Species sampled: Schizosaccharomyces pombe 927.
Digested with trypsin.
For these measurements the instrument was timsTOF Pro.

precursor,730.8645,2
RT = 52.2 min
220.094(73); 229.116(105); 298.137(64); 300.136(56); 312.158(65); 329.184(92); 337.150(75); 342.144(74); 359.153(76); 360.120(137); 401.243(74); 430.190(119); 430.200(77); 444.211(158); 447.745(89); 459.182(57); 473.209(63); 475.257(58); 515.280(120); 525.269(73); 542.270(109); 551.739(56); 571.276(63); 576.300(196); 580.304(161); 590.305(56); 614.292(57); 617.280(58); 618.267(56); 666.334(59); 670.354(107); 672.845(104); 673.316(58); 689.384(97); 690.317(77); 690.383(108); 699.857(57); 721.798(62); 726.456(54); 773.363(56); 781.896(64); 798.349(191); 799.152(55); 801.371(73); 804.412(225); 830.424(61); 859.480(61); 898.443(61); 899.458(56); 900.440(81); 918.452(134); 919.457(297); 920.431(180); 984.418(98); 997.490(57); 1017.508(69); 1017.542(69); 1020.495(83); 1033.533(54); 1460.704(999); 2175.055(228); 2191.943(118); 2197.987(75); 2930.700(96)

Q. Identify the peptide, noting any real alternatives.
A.
* LSDQVNDLTEQAK: confident

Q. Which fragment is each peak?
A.
- 475.257: y4
- 576.300: y5
- 689.384: y6
- 804.412: y7
- 918.452: y8
- 1017.508: y9
- 444.211: b4
- 329.184: y3-NH3
- 900.440: y8-H2O
- 298.137: b3-H2O
- 525.269: b5-H2O

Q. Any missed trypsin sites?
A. It has none.

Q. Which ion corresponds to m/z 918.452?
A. The annotation at m/z 918.452 is y8, which stands for the last 8 residues (NDLTEQAK), charge 1+.

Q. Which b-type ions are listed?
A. b4.